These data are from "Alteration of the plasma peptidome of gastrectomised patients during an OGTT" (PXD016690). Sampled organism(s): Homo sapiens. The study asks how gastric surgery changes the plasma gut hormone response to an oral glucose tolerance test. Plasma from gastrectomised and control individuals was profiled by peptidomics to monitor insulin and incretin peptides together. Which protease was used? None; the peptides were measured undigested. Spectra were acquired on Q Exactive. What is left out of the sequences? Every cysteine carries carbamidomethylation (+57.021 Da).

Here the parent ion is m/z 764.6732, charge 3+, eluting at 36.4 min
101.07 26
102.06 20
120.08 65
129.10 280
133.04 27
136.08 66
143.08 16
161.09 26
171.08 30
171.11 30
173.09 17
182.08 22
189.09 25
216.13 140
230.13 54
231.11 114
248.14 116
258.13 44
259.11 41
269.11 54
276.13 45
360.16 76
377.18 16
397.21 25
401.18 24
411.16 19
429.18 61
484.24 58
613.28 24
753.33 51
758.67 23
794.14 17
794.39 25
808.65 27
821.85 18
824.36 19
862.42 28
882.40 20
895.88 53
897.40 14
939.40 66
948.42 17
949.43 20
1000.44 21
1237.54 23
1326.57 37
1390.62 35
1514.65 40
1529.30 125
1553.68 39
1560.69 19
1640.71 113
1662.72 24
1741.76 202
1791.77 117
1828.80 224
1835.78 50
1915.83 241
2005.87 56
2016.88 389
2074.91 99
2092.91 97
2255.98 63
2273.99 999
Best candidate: QFTSSTSYNRGDSTFESKSY
Reliability: confident
Modified residues: none
Formula: C98H142N26O38
Monoisotopic mass: 2290.9978 Da
Mass error: -0.0 ppm
Backbone bonds with an ion: 13 of 19
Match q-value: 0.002
Protein match: Fibrinogen alpha chain (FGA, P02671)
Species: Homo sapiens
Neutral mass: 2290.998 Da
Peak assignments:
mz,ion
182.08,y1
269.11,y2
397.21,y3
484.24,y4
613.28,y5
948.42,y8
1390.62,y12
1553.68,y13
1640.71,y14
1741.76,y15
1828.80,y16
1915.83,y17
2016.88,y18
276.13,b2
377.18,b3
1000.44,y18-17^2
258.13,b2-18
259.11,b2-17
360.16,b3-17
1326.57,b12-18
1514.65,b14-18
1662.72,b15-17
895.88,b16-18^2
939.40,b17-18^2
2005.87,b18-18
2092.91,b19-18
101.07,a1
248.14,a2
758.67,parent-18^3
161.09,internal TS-28
171.08,internal TS-18
189.09,internal TS
216.13,internal SK
102.06,E immonium
120.08,F immonium
136.08,Y immonium